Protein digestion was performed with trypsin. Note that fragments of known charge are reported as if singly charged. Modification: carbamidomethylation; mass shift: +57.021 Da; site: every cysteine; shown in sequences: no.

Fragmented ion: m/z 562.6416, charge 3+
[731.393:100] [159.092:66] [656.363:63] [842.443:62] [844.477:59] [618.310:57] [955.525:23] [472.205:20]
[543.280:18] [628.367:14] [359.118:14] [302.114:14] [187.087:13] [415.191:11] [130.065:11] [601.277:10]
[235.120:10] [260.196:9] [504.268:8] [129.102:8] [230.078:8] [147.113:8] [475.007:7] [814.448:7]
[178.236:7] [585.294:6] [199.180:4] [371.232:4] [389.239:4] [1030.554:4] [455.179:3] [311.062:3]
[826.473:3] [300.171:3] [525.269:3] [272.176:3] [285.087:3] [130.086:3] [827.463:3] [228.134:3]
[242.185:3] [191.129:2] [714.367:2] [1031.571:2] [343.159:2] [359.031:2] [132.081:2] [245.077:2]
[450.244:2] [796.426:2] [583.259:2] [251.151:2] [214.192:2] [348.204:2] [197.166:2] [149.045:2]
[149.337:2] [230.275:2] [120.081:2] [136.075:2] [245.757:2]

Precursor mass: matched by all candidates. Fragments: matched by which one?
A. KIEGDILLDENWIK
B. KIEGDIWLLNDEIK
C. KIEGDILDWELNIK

Answer: B

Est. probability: 0.99
Annotation: 147.113 y(1), 260.196 y(2), 389.239 y(3), 504.268 y(4), 618.310 y(5), 731.393 y(6), 844.477 y(7), 1030.554 y(8), 242.185 b(2), 371.232 b(3), 543.280 b(5), 656.363 b(6), 842.443 b(7), 955.525 b(8), 129.102 y(1)-H2O, 130.086 y(1)-NH3, 601.277 y(5)-NH3, 714.367 y(6)-NH3, 826.473 y(7)-H2O, 827.463 y(7)-NH3, 525.269 b(5)-H2O, 214.192 a(2), 628.367 a(6), 814.448 a(7), 228.134 int LN, 230.078 int ND, 245.077 int DE, 272.176 int IW-CO, 300.171 int IW, 343.159 int LND, 359.118 int NDE, 472.205 int LNDE, 159.092 imm W